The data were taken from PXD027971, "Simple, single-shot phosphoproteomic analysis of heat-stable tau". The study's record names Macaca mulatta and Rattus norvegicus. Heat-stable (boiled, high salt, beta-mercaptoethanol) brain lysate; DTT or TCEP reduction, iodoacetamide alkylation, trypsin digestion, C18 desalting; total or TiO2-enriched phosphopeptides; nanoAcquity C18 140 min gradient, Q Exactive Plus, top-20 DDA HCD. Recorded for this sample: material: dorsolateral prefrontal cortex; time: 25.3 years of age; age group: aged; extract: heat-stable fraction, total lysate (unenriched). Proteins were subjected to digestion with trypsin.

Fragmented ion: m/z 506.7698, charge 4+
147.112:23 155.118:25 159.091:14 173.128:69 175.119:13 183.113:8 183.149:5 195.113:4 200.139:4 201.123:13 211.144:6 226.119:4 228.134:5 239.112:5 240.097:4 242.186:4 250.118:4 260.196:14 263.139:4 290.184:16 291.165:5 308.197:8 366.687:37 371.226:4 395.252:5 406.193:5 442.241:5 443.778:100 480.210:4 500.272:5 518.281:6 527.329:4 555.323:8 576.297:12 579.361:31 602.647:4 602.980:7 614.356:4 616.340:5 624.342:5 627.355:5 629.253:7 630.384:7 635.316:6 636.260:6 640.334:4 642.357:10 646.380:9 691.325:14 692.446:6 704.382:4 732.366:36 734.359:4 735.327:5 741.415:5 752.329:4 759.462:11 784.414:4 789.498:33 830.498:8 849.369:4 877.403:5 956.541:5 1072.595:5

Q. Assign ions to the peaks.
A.
- y1, 147.112
- y2, 260.196
- y4, 518.281
- y5, 646.380
- y6, 759.462
- y7, 830.498
- y9, 1072.595
- y13++, 784.414
- b2, 201.123
- y2-H2O, 242.186
- y3-H2O, 371.226
- y4-H2O, 500.272
- b2-H2O, 183.113
- a2, 173.128

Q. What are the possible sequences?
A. TVQQHQMVNQALKEEIK 0.99

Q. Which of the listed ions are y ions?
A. y1, y2, y4, y5, y6, y7, y9 and y13.